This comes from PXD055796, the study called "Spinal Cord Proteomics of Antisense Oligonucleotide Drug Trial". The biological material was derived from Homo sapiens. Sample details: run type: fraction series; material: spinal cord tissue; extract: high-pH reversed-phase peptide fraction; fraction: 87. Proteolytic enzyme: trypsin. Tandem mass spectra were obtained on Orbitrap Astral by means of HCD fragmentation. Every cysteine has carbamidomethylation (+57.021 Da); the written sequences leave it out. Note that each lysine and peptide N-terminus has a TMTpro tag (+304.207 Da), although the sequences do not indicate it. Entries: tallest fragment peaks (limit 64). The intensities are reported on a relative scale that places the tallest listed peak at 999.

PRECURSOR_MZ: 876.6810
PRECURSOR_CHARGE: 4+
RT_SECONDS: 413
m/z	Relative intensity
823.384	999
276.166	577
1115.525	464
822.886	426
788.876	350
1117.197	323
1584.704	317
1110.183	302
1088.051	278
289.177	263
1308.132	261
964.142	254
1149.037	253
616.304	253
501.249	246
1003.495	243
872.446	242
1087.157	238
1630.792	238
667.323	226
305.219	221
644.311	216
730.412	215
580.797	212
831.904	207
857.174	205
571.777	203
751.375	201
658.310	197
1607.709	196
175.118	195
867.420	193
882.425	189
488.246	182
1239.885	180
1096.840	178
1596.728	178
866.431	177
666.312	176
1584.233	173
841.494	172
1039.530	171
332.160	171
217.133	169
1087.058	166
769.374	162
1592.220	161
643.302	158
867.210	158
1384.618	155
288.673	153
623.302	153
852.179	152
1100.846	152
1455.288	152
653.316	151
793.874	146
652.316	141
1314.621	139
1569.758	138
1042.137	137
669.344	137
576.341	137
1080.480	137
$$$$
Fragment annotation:
175.118,y1
276.166,y2
616.304,y5
669.344,y8++
1087.058,y15++
576.341,b2
288.673,b2++
501.249,b5++
666.312,b8++
831.904,b11++
1314.621,b8-NH3
822.886,b11-H2O++
823.384,b11-NH3++
332.160,int SPF
Putative peptide: RDHCQWGSPFSVIEYECKPNETR
Chance of being right: 90%
Mods: only the fixed ones; Theoretical neutral mass: 3502.7007 Da; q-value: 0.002; Protein match: CB1 cannabinoid receptor-interacting protein 1 (CNRIP1, Q96F85); Species: Homo sapiens